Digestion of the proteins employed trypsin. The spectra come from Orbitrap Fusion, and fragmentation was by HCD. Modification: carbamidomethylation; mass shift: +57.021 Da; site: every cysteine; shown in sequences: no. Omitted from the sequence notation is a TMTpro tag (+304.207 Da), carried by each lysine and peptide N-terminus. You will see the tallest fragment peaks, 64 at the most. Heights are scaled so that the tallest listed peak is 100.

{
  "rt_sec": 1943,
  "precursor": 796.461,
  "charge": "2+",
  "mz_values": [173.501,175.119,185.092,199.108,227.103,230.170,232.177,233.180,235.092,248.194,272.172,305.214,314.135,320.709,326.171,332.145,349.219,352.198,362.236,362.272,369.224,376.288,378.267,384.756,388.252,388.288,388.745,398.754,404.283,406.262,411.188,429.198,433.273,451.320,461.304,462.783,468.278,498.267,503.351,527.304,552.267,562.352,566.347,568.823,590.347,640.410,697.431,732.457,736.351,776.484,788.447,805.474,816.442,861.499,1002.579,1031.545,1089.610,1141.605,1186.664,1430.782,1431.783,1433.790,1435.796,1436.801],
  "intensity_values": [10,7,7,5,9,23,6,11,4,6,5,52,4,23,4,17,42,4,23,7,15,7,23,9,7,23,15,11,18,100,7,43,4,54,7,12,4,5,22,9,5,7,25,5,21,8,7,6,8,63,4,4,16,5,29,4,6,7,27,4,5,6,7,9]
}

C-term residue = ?
K, lysine.

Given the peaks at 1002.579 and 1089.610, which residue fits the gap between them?
The observed gap, 87.031, agrees with the residue mass of serine (S), 87.032.

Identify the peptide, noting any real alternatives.
TPSPEPIDK, 99%

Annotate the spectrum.
406.262 b1, 776.484 y4, 451.320 y1, 305.214 tag ion, 1002.579 y6, 1186.664 y8, 566.347 y2, 378.267 a1, 590.347 b3, 816.442 b5, 388.745 y4²⁺, 227.103 internal PE, 411.188 internal PSPE, 1141.605 b8, 562.352 a3, 185.092 internal PS, 1089.610 y7, 199.108 internal PE-CO, 552.267 internal PEPID, 326.171 internal PID, 788.447 a5, 314.135 internal SPE

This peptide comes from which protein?
Nischarin (Nisch, Q4G017), residues 1280 to 1288.

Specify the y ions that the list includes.
y1, y2, y4, y6, y7 and y8.

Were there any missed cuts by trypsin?
Count: 0.

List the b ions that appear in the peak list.
b1, b3, b5 and b8.